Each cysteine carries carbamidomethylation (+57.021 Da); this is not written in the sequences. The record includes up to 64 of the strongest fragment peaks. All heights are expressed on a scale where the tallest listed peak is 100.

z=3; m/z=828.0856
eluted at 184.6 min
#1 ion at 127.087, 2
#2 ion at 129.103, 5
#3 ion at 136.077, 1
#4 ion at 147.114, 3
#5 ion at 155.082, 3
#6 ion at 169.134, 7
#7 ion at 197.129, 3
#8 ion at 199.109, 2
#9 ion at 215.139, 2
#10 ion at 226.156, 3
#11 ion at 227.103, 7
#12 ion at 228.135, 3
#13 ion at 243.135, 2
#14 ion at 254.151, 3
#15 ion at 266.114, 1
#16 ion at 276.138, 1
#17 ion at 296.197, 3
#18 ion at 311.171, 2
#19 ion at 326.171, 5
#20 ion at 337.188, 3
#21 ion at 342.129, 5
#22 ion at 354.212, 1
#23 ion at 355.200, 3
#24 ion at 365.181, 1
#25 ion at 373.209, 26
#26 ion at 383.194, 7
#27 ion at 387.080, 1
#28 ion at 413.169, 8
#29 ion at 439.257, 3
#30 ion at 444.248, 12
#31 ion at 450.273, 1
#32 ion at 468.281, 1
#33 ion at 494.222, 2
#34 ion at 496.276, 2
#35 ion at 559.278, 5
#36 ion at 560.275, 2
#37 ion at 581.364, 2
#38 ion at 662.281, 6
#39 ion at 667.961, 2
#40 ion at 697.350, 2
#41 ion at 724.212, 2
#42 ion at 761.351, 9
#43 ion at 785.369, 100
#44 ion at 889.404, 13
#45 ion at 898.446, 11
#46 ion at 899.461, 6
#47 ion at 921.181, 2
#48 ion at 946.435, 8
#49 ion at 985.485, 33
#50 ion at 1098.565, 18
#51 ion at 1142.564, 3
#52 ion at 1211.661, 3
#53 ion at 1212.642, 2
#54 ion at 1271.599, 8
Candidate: M[+15.9949]KEEQVQGPVELLSIPEDAPEK
Confidence: 0.99
Mods: oxidation on M1; Calculated mass: 2481.2309 Da; Explained intensity: 89%; Cleavages seen: 15 of 21; Source protein: ESF1 homolog (ESF1, Q9H501); Residues: 394-415; Taxon: Homo sapiens; Measured neutral mass: 2481.235 Da
Explained peaks:
mz,ion
127.087,int(GP-CO)
129.103,y1-H2O+
147.114,y1+
155.082,int(GP)
169.134,int(PV-CO)
197.129,int(PV)
199.109,int(PE-CO)
215.139,int(EL-CO)
227.103,int(PE)
228.135,int(QV)
243.135,int(EL)
254.151,int(GPV)
276.138,b2+
326.171,int(PVE)
342.129,int(PED)
355.200,y3-H2O+
373.209,y3+
383.194,int(GPVE)
413.169,int(PEDA)
439.257,int(PVEL)
444.248,y4+
559.278,y5+
662.281,b5+
697.350,b6-CH4SO+
761.351,b6+
785.369,y7+
889.404,b7+
898.446,y8+
946.435,b8+
985.485,y9+
1098.565,y10+
1142.564,b10+
1211.661,y11+
1271.599,b11+

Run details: The specimen is from Homo sapiens. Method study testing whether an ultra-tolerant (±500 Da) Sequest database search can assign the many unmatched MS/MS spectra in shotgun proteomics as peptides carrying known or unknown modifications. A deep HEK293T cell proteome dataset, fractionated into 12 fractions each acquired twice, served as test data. The sample: strain: HEK293T; material: cells; method: Q Exactive, data-dependent MS/MS. The protease here was trypsin. MS/MS fragmentation: HCD.